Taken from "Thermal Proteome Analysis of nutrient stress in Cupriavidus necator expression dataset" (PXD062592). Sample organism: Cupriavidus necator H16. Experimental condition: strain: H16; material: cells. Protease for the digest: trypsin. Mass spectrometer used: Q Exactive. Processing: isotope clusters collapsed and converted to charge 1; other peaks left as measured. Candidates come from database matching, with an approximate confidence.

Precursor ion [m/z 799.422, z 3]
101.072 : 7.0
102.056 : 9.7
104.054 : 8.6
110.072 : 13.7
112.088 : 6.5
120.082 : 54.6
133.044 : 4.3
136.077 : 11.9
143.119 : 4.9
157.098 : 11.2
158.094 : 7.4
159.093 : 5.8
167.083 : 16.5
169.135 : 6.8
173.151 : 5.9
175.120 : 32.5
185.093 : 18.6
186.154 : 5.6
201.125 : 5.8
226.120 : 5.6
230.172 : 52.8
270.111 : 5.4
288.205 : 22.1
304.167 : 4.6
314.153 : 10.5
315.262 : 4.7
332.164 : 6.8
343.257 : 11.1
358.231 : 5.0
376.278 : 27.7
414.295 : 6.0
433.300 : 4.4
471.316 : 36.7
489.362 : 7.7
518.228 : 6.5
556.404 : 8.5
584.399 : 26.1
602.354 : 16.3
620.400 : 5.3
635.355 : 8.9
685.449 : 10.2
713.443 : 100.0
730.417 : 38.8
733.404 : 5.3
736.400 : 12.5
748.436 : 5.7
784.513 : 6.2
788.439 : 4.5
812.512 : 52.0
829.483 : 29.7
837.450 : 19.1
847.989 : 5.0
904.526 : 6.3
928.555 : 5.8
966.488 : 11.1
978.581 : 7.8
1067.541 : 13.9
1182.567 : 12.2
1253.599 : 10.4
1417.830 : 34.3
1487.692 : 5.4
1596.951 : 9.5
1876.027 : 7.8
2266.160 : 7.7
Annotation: 175.120 y1 +R | 288.205 y2 +L | 635.355 y5 +FAE | 736.400 y6 +T | 837.450 y7 +T | 966.488 y8 +E | 1067.541 y9 +T | 1182.567 y10 +D | 1253.599 y11 +A | 1487.692 y13 +SF | 343.257 b1 +[+229.1629]-L | 414.295 b2 +A | 471.316 b3 +G | 584.399 b4 +I | 713.443 b5 +E | 812.512 b6 +V | 158.094 y1-NH3 | 978.581 b8-H2O | 315.262 a1 | 556.404 a4 | 685.449 a5 | 784.513 a6 | 157.098 int PS-CO | 167.083 int PS-H2O | 185.093 int PS | 314.153 int PSF-H2O | 332.164 int PSF | 518.228 int PSFAD | 102.056 imm. E | 112.088 imm. R-NH3 | 120.082 imm. F | 230.172 tag ion
Putative peptide: [+229.1629]-LAGIEVPSFADTETTFAELR
Chance of being right: 99%
Other candidates: nothing close
PTMs: a TMT 6/10/11-plex tag on the N-terminus | Molecular formula: C105[13C]4H171N24[15N]O35 | Monoisotopic mass: 2395.2474 Da | Matched intensity: 66% | Bond coverage: 16 of 19 | Measured neutral mass: 2395.244 Da